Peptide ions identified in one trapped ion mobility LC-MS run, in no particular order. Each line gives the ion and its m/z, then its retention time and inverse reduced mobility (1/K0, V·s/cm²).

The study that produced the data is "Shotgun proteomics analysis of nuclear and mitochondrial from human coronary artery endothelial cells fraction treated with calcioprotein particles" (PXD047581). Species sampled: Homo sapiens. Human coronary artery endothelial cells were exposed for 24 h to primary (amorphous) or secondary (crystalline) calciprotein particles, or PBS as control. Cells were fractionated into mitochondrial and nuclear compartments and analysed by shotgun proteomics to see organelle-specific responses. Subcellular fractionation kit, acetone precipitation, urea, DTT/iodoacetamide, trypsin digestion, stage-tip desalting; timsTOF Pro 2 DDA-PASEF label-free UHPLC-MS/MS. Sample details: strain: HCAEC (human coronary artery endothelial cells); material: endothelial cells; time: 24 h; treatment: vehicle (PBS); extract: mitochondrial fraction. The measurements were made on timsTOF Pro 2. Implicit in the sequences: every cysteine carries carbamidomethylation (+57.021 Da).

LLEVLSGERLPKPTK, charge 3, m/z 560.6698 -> 1/K0 0.881, RT 28.1 min
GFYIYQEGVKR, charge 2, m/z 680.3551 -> 1/K0 0.957, RT 21.0 min
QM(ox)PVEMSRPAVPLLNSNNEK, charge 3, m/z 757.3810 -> 1/K0 0.895, RT 30.0 min
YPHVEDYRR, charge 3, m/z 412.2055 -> 1/K0 0.717, RT 10.3 min
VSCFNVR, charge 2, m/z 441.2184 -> 1/K0 0.799, RT 13.5 min
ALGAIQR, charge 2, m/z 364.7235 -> 1/K0 0.735, RT 11.1 min
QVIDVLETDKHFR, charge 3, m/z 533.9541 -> 1/K0 0.800, RT 25.2 min
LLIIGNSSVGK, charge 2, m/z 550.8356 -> 1/K0 0.886, RT 30.0 min
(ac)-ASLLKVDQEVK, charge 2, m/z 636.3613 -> 1/K0 0.964, RT 33.0 min
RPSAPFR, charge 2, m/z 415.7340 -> 1/K0 0.762, RT 8.9 min
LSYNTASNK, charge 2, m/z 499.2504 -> 1/K0 0.827, RT 9.2 min
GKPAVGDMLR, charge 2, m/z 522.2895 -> 1/K0 0.831, RT 14.4 min
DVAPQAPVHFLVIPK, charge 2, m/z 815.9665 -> 1/K0 1.055, RT 41.0 min
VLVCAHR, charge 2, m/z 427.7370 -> 1/K0 0.799, RT 8.6 min
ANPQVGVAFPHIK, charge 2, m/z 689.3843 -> 1/K0 1.023, RT 26.9 min
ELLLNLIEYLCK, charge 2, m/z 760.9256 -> 1/K0 1.032, RT 53.2 min
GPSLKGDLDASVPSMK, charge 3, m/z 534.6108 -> 1/K0 0.781, RT 25.8 min
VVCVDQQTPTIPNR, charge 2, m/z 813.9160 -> 1/K0 1.008, RT 22.0 min
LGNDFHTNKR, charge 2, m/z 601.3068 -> 1/K0 0.906, RT 8.1 min
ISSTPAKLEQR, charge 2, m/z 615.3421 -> 1/K0 0.956, RT 9.9 min
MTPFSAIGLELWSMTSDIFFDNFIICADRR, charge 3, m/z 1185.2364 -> 1/K0 1.101, RT 54.8 min
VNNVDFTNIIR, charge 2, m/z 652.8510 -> 1/K0 0.943, RT 35.3 min
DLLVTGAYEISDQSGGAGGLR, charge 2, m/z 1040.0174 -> 1/K0 1.165, RT 41.2 min
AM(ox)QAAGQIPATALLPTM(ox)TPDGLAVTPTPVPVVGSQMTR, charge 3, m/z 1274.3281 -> 1/K0 1.165, RT 51.1 min
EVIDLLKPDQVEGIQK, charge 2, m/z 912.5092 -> 1/K0 1.124, RT 36.5 min
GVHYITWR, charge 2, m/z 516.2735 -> 1/K0 0.855, RT 18.7 min
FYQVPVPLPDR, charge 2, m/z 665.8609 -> 1/K0 0.934, RT 39.4 min
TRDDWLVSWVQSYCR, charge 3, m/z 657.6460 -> 1/K0 0.857, RT 45.7 min
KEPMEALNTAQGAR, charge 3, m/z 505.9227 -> 1/K0 0.781, RT 14.1 min
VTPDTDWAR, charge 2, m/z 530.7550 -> 1/K0 0.856, RT 17.4 min